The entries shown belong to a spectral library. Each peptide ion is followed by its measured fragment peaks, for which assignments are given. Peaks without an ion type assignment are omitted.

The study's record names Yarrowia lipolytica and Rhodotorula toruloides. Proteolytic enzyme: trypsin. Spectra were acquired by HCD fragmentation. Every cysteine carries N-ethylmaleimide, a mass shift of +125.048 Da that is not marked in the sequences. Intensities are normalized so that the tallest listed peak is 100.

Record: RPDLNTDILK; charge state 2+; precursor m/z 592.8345
129.101 = 19 (y1-H2O)
130.085 = 16 (y1-NH3)
147.112 = 37 (y1)
242.185 = 5 (y2-H2O)
254.160 = 8 (b2)
260.196 = 27 (y2)
369.187 = 16 (b3)
373.280 = 19 (y3)
397.691 = 4 (b7-H2O²⁺)
406.697 = 13 (b7²⁺)
463.242 = 3 (b8²⁺)
482.270 = 3 (b4)
583.830 = 14 (precursor-H2O²⁺)
584.322 = 17 (precursor-NH3²⁺)
697.365 = 3 (b6)
795.360 = 6 (b7-NH3)
812.389 = 100 (b7)
816.483 = 10 (y7)
925.473 = 70 (b8)
931.510 = 6 (y8)
1010.562 = 13 (a9)
1028.559 = 5 (y9)
1038.556 = 54 (b9)
Conf.: very strong, 99%

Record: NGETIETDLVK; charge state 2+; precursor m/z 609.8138
129.101 = 8 (y1-H2O)
130.085 = 11 (y1-NH3)
144.075 = 10 (a2)
147.111 = 19 (y1)
172.070 = 32 (b2)
284.086 = 14 (b3-NH3)
301.112 = 41 (b3)
359.264 = 6 (y3)
384.149 = 10 (b4-H2O)
385.134 = 11 (b4-NH3)
402.159 = 10 (b4)
474.293 = 7 (y4)
543.781 = 8 (y10-H2O²⁺)
575.338 = 19 (y5)
600.807 = 13 (precursor-H2O²⁺)
686.371 = 9 (y6-H2O)
704.382 = 66 (y6)
817.466 = 50 (y7)
918.514 = 100 (y8)
1047.558 = 15 (y9)
1104.577 = 10 (y10)
Conf.: very strong, 99%

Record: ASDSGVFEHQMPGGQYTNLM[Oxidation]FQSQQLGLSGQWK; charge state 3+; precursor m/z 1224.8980
147.112 = 10 (y1)
159.091 = 8 (imm(W))
333.191 = 23 (y2)
518.271 = 29 (y4)
605.302 = 66 (y5)
775.410 = 87 (y7)
888.490 = 35 (y8)
945.396 = 9 (b18-NH3²⁺)
999.522 = 10 (y9-NH3)
1010.451 = 20 (b19²⁺)
1016.555 = 23 (y9)
1058.451 = 30 (b10)
1127.579 = 11 (y10-NH3)
1144.594 = 11 (y10)
1189.494 = 100 (b11)
1214.602 = 10 (y11-NH3)
1231.643 = 56 (y11)
1242.600 = 32 (y22²⁺)
1359.690 = 27 (y12)
1506.767 = 32 (y13)
1528.661 = 15 (b15)
1653.803 = 13 (y14)
1691.712 = 17 (b16)
Conf.: very strong, 99%

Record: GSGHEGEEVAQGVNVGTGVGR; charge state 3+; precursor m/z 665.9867
200.102 = 10 (int. AQ)
232.140 = 9 (y2)
388.230 = 13 (y4)
441.683 = 12 (b9²⁺)
477.201 = 6 (b10²⁺)
489.276 = 12 (y5)
513.277 = 9 (y11-H2O²⁺)
541.231 = 8 (b11²⁺)
546.299 = 100 (y6)
569.741 = 28 (b12²⁺)
645.366 = 26 (y7)
659.982 = 8 (precursor-H2O³⁺)
676.295 = 10 (b14²⁺)
725.830 = 18 (b15²⁺)
742.383 = 6 (y8-NH3)
759.409 = 94 (y8)
783.289 = 34 (b8)
858.477 = 15 (y9)
882.358 = 40 (b9)
898.470 = 8 (y10-NH3)
915.498 = 58 (y10)
953.393 = 37 (b10)
1026.533 = 7 (y11-NH3)
1043.555 = 16 (y11)
1081.453 = 17 (b11)
1138.471 = 25 (b12)
1237.539 = 9 (b13)
Conf.: very strong, 99%

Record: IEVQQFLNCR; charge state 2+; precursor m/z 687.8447
120.080 = 7 (imm(F))
201.123 = 6 (int. EV-CO)
215.139 = 46 (a2)
228.134 = 21 (int. VQ)
229.119 = 5 (int. EV)
243.134 = 94 (b2)
257.125 = 6 (int. QQ)
342.201 = 15 (b3)
356.193 = 9 (int. VQQ)
403.177 = 12 (y2)
453.221 = 5 (y6²⁺)
470.263 = 8 (b4)
508.732 = 6 (y7-NH3²⁺)
517.223 = 32 (y3)
558.270 = 11 (y8-NH3²⁺)
566.782 = 21 (y8²⁺)
630.303 = 33 (y4)
745.391 = 6 (b6)
777.370 = 71 (y5)
888.394 = 10 (y6-NH3)
905.429 = 100 (y6)
1016.459 = 21 (y7-NH3)
1033.486 = 85 (y7)
1115.533 = 8 (y8-NH3)
1132.553 = 88 (y8)
1243.581 = 7 (y9-H2O)
1261.597 = 20 (y9)
Conf.: very strong, 99%